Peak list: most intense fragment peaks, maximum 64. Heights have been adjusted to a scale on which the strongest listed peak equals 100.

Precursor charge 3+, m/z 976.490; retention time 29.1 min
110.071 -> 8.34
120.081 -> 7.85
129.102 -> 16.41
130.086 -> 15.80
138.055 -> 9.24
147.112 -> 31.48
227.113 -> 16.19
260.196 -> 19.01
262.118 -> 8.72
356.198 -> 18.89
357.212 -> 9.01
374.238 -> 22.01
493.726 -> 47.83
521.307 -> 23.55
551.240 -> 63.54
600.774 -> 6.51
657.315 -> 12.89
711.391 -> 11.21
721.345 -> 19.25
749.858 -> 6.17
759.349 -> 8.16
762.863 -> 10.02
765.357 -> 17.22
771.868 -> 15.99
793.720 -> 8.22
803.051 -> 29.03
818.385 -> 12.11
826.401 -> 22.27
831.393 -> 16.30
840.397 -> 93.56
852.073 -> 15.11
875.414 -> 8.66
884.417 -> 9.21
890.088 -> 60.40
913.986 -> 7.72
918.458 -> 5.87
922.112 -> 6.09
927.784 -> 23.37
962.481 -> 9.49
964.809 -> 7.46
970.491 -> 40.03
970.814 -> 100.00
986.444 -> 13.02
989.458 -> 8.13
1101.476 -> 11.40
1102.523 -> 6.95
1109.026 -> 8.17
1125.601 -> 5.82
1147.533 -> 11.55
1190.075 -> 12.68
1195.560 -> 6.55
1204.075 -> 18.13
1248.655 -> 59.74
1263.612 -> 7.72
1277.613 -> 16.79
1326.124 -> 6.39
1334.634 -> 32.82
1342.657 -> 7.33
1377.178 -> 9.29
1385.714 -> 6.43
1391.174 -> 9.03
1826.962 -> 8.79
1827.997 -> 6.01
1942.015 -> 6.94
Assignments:
- 147.112: y1 +K
- 260.196: y2 +I
- 374.238: y3 +N
- 521.307: y4 +F
- 1248.655: y12
- 1385.714: y13 +H
- 1826.962: y17
- 913.986: y17^2
- 1942.015: y18 +D
- 1109.026: y20^2 +C[Carbamidomethyl]D
- 1342.657: y24^2
- 711.391: b6
- 356.198: b6^2
- 986.444: b8 +C[Carbamidomethyl]D
- 493.726: b8^2
- 1101.476: b9 +D
- 551.240: b9^2
- 600.774: b10^2 +V
- 657.315: b11^2 +L
- 721.345: b12^2 +Q
- 771.868: b13^2 +T
- 840.397: b14^2 +H
- 1147.533: b21^2
- 1204.075: b22^2 +I
- 1277.613: b23^2 +F
- 1334.634: b24^2 +N
- 1391.174: b25^2 +I
- 129.102: y1-H2O
- 130.086: y1-NH3
- 357.212: y3-NH3
- 227.113: b2-NH3
- 762.863: b13-H2O^2
- 831.393: b14-H2O^2
- 1195.560: b22-NH3^2
- 1326.124: b24-NH3^2
- 970.814: prec-NH3^3
- 262.118: FN internal
- 110.071: H immonium
- 120.081: F immonium
Rank 1: SRPVRDC[Carbamidomethyl]DDVLQTHPSGTQSGIFNIK
Conf.: 99%
Modified residues: carbamidomethylation on C7
Formula: C123H199N39O42S
Intensity explained: 70%
Cleavages seen: 14 of 25
From protein: Fibrinogen alpha chain (FGA, P02671)
Location: 626-651
Taxon: Homo sapiens
Precursor neutral mass: 2926.448 Da
Order taken from the database: S1-R2, P3-D6, C7-D8, P15-G21

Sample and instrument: This one is from Homo sapiens. The sample: material: urine; clinical group: healthy; extract: protein fraction (ultrafiltration retentate, digested); fraction: fraction 7-9; method: LC-MS/MS, Q Exactive. The spectra were recorded with HCD fragmentation.